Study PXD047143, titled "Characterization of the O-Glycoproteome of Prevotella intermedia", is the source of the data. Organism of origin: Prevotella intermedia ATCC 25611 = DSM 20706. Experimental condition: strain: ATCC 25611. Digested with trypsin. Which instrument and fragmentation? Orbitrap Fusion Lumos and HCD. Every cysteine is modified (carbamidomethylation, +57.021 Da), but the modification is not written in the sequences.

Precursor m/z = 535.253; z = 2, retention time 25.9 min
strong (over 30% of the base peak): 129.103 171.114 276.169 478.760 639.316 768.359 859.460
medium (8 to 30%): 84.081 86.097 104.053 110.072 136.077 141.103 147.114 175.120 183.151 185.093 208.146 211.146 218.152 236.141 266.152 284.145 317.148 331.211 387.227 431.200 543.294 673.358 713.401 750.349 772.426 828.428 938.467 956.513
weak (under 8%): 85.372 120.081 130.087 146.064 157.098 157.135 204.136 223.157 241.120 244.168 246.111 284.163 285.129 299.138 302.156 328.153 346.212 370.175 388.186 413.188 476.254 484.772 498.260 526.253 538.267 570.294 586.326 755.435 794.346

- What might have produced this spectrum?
  (ac)-MKETFDTR
Match confidence: 90%
Not ruled out: MK(ac)ETFDTR (10%)
Positional isomers that this scan does not fully resolve.

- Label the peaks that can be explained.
  84.08 → imm. K-NH3
104.05 → imm. M
120.08 → imm. F
146.06 → a1
175.12 → y1
276.17 → y2
284.15 → b2-H2O
285.13 → b2-NH3
302.16 → b2
413.19 → b3-H2O
431.20 → b3
526.25 → prec-H2O++
538.27 → y4
639.32 → y5
750.35 → y6-H2O
768.36 → y6
794.35 → b6

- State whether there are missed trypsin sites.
  Missed cleavages: 1; C-terminal to K2.

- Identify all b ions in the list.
  b2, b3 and b6.